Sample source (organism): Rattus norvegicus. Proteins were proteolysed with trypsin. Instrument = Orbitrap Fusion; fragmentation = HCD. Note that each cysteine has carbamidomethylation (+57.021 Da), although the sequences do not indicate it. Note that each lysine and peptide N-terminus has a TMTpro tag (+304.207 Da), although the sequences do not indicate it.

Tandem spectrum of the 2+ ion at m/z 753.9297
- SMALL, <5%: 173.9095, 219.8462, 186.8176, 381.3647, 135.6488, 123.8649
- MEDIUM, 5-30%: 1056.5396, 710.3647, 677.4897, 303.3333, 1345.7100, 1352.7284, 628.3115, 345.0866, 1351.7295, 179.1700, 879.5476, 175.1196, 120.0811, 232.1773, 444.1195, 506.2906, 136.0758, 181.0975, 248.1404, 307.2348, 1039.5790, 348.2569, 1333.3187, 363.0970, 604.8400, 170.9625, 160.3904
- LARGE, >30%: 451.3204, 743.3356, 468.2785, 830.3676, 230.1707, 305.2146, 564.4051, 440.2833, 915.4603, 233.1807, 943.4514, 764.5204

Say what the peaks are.
* 451.3204 = y(1)
* 743.3356 = b(3)
* 468.2785 = b(1)
* 830.3676 = b(4)
* 305.2146 = cleaved tag
* 564.4051 = y(2)
* 915.4603 = a(5)
* 943.4514 = b(5)
* 764.5204 = y(4)
* 1056.5396 = b(6)
* 677.4897 = y(3)
* 628.3115 = b(2)
* 345.0866 = int. CDS-H2O
* 879.5476 = y(5)
* 136.0758 = imm(Y)
* 1039.5790 = y(6)
* 363.0970 = int. CDS

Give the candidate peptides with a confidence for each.
YCDSLLK [firm]

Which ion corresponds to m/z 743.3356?
The ion b(3) gives the peak at m/z 743.3356; it corresponds to the first 3 residues (YCD), charge 1+.